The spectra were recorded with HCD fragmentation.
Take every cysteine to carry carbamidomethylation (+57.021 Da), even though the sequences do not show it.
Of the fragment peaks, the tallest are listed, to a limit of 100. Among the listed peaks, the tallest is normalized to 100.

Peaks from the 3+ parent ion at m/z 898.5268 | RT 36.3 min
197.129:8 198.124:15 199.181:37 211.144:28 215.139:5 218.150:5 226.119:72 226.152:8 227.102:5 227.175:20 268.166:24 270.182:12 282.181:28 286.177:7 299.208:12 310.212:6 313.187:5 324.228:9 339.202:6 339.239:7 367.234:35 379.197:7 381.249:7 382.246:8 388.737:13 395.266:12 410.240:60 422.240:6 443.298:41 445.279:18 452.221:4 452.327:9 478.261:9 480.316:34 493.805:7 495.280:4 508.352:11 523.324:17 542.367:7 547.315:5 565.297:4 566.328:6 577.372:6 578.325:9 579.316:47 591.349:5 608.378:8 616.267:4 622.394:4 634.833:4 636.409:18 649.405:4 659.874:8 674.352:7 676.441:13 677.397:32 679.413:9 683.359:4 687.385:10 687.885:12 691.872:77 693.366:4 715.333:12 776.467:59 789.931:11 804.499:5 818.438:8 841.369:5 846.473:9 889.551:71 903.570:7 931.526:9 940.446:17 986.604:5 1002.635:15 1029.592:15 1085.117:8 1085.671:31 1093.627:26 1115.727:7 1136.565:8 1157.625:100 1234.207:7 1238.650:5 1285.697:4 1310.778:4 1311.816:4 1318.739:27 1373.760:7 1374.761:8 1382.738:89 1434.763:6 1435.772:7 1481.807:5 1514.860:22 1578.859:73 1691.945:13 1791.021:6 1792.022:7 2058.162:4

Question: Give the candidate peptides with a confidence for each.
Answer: ILPLAQPAVVLPVPQPEIM[+15.9949]EVPKAK
Confidence: almost certain

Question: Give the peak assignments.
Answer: 197.129 -> internal-PV; 198.124 -> internal-QP-CO; 199.181 -> a2+; 211.144 -> internal-LP; 218.150 -> y2+; 226.119 -> internal-QP; 227.102 -> internal-PE; 227.175 -> b2+; 268.166 -> internal-PAV; 270.182 -> internal-AVV; 282.181 -> internal-PLA; 310.212 -> internal-VLP; 313.187 -> internal-LAQ; 324.228 -> b3+; 367.234 -> internal-PAVV; 395.266 -> internal-LPLA; 410.240 -> internal-PLAQ; 422.240 -> internal-PVPQ; 443.298 -> y4+; 480.316 -> internal-PAVVL; 508.352 -> b5+; 542.367 -> y5+; 547.315 -> y10-CH4SO++; 565.297 -> internal-PQPEI; 577.372 -> internal-PAVVLP; 579.316 -> y10++; 616.267 -> internal-PEIM[+15.9949]E; 634.833 -> y11-NH3++; 636.409 -> b6+; 659.874 -> y12-CH4SO++; 683.359 -> y12-NH3++; 691.872 -> y12++; 715.333 -> internal-PEIM[+15.9949]EV; 789.931 -> y14++; 804.499 -> b8+; 818.438 -> y7+; 846.473 -> y15++; 903.570 -> b9+; 931.526 -> y8+; 1002.635 -> b10+; 1029.592 -> y19++; 1093.627 -> y20++; 1115.727 -> b11+; 1157.625 -> y10+; 1234.207 -> y23++; 1318.739 -> y12-CH4SO+; 1382.738 -> y12+; 1481.807 -> y13+; 1514.860 -> y14-CH4SO+; 1578.859 -> y14+; 1691.945 -> y15+; 1791.021 -> y16+; 1792.022 -> y16+ isotope; 2058.162 -> y19+